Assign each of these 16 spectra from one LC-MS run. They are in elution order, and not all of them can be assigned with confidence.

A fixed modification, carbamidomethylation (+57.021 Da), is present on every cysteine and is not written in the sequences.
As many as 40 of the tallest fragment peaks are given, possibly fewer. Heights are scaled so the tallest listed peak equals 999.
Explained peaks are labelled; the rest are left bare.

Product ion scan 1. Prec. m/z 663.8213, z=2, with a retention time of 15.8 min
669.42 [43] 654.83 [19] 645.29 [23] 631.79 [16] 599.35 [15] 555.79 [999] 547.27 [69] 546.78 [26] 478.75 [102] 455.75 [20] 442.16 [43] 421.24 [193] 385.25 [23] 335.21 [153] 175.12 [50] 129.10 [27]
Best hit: unknown

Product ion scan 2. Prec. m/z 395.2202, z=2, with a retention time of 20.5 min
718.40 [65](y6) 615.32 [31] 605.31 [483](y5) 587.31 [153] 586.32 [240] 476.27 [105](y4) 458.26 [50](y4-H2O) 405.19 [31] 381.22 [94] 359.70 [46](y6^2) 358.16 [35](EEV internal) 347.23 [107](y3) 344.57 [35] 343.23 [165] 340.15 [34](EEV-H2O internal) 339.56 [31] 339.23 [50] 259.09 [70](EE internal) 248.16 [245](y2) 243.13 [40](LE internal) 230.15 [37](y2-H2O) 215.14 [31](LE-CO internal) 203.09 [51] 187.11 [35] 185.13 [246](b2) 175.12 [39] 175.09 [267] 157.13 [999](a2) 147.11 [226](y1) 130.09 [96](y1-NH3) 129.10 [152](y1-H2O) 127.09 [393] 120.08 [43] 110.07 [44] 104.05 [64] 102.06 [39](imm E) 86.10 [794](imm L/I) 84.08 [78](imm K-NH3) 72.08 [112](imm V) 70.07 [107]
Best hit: ALEEVTK (very strong)

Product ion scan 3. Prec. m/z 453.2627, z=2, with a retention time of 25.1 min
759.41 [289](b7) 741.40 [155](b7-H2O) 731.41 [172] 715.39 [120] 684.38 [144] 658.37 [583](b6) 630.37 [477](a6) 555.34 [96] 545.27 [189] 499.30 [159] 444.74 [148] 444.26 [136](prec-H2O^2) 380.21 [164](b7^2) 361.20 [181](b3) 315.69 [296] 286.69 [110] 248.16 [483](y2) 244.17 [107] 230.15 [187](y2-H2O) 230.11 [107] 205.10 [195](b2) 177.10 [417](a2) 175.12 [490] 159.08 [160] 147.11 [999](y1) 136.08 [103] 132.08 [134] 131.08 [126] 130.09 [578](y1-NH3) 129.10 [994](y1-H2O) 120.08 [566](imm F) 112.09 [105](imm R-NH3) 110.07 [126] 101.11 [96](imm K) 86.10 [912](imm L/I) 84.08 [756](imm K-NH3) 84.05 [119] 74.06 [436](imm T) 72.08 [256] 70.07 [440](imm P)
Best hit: FGRPSITK (strong)

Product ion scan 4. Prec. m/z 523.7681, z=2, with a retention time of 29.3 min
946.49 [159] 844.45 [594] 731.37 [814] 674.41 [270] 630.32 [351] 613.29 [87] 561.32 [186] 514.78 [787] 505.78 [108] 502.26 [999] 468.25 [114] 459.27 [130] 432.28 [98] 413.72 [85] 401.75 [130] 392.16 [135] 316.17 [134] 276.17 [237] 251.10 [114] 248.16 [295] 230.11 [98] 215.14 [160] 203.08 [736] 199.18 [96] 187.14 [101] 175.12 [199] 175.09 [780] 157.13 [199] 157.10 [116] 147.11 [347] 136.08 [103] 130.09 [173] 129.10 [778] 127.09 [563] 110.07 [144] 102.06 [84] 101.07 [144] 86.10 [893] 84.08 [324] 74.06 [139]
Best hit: unknown

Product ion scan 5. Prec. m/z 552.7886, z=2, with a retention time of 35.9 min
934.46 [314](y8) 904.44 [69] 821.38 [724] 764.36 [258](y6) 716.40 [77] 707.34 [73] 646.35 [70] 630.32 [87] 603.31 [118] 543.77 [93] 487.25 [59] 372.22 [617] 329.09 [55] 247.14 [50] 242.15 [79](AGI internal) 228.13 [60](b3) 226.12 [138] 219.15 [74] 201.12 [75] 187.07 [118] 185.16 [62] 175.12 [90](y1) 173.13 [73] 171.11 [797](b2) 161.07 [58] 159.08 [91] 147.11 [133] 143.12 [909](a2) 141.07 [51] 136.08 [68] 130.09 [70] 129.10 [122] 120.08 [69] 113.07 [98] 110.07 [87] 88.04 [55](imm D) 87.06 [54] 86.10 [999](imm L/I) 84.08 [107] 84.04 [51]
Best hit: VAGILDDM(+15.99)VR (weak); else GLGEMSAAQLK (very weak)
The evidence is split between these peptides.

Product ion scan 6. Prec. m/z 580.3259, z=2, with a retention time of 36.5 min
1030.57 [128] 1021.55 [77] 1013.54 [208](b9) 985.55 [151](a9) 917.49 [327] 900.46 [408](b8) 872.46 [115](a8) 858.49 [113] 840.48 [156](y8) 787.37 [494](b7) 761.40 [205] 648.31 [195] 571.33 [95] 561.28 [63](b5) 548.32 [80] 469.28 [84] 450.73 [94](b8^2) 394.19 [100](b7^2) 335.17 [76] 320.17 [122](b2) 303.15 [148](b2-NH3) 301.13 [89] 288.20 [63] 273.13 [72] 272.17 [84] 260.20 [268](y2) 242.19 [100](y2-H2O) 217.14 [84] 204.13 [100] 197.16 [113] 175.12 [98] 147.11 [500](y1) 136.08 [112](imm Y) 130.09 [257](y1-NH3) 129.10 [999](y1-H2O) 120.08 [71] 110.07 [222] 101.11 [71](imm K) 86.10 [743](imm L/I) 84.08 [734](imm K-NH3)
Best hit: YRPGSPEILK (strong)

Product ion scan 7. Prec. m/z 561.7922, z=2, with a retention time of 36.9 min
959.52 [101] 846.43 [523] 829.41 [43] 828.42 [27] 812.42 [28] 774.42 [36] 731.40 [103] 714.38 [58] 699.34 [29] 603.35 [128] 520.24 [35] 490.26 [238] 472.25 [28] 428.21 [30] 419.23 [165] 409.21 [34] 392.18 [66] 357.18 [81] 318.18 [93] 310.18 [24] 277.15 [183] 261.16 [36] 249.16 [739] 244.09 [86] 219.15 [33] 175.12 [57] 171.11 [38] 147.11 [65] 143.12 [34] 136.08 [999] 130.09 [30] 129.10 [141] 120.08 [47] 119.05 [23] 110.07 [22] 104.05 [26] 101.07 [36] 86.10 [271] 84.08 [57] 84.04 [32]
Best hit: unknown

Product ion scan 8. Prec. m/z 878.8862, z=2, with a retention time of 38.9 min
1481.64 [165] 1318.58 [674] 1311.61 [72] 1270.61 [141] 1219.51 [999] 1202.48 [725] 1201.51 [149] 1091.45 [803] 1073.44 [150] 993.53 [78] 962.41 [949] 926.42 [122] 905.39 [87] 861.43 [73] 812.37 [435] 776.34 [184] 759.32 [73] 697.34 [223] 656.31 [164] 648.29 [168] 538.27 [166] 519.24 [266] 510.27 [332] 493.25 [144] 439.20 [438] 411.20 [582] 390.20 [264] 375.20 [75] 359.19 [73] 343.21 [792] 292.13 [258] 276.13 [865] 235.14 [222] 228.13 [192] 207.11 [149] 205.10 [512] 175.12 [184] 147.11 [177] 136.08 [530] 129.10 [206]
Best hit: none found

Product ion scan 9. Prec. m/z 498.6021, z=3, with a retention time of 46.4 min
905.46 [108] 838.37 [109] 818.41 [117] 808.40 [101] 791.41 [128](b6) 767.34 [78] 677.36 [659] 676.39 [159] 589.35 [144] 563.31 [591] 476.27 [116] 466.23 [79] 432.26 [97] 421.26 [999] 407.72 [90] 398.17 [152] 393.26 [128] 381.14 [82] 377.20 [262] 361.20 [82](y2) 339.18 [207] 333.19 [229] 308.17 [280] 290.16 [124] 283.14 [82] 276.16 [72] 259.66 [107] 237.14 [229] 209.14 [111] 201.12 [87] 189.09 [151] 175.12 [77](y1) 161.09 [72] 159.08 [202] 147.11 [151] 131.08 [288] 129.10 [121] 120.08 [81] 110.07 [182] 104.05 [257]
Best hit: QYLICLSGVVWR (very weak)

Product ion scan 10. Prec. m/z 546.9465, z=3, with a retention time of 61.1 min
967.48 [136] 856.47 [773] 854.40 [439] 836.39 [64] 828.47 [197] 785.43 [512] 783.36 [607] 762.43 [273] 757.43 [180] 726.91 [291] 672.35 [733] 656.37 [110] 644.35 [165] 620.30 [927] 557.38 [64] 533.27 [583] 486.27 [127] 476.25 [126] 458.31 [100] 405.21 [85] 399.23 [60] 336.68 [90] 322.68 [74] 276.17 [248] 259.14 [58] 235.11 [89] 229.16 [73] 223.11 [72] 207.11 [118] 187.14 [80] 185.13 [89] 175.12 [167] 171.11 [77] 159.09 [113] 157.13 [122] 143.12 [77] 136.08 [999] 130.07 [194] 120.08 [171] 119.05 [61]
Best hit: no peptide assigned

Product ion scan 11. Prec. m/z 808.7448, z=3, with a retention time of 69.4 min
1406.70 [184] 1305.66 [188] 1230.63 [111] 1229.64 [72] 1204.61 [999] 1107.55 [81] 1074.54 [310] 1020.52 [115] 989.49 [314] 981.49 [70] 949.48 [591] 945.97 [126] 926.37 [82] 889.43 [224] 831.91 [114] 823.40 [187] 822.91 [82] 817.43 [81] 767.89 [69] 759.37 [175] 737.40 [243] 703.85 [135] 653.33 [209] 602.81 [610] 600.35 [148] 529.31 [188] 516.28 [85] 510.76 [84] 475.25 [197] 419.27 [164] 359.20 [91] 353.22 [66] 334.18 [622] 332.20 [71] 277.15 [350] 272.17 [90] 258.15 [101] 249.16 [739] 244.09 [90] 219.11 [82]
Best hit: unknown

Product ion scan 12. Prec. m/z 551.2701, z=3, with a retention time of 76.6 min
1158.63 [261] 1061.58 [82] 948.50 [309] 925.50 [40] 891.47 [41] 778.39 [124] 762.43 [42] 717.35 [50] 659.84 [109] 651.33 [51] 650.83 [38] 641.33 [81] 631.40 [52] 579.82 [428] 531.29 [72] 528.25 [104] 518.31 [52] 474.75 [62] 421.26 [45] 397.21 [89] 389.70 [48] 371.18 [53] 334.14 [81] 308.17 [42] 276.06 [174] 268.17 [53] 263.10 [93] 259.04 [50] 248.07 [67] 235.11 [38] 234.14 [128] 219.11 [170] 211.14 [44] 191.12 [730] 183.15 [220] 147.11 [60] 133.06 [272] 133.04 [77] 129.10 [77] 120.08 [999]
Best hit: unidentified

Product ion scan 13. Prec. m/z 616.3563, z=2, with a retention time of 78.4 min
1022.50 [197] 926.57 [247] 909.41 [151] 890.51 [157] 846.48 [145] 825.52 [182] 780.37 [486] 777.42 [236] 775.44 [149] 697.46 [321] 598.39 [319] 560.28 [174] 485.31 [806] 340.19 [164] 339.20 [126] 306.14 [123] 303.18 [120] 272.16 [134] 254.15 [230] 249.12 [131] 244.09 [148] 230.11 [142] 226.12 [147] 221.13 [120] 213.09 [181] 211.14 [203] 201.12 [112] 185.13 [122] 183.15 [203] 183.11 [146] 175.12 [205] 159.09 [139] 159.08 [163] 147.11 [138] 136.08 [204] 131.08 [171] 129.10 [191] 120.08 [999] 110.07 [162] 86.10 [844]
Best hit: not identified

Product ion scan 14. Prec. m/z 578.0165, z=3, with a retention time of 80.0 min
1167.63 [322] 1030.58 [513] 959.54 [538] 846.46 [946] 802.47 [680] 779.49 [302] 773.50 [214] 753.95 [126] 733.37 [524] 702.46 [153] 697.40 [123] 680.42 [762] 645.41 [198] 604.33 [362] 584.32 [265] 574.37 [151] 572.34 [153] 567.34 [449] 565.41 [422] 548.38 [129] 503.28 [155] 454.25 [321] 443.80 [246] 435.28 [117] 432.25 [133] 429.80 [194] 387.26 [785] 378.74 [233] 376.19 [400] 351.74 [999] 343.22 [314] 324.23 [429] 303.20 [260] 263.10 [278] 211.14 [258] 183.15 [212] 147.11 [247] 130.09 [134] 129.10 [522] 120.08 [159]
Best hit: not identified
Part of the spectrum fits: FDLVLLAAHR, 2+, precursor 577.84. Ions: b2 263.10, b3 376.19, y4 454.25, y5 567.34, y6 680.42, y7 779.49

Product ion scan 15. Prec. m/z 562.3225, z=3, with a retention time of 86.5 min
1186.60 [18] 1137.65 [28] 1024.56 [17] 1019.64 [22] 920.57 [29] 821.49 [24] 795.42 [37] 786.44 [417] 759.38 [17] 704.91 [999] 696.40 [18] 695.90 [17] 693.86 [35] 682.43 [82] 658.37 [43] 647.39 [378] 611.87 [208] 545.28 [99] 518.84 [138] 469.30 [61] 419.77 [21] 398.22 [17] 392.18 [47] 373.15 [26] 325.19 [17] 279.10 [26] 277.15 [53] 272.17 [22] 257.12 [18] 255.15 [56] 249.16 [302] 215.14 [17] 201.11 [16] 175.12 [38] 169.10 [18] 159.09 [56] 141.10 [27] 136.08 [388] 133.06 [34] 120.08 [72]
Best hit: no confident match

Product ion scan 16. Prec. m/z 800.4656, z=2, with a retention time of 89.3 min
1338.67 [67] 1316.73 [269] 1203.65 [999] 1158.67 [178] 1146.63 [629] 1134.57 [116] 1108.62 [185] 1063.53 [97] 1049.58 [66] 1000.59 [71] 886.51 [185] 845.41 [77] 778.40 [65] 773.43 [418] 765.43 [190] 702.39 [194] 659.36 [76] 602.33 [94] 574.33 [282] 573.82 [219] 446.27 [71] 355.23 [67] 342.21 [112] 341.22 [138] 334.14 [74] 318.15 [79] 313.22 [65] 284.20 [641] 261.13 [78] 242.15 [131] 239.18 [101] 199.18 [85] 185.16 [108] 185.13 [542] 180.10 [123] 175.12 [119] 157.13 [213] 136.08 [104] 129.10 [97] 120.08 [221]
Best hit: unidentified

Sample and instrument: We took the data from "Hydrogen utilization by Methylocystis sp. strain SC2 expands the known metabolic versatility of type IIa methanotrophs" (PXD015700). The sample is from Methylocystis hydrogenophila. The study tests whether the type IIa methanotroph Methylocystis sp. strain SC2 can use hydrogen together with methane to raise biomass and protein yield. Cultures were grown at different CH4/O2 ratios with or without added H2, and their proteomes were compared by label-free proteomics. Experimental condition: strain: SC2; material: cells. Digested with trypsin. Instrument of acquisition: Q Exactive.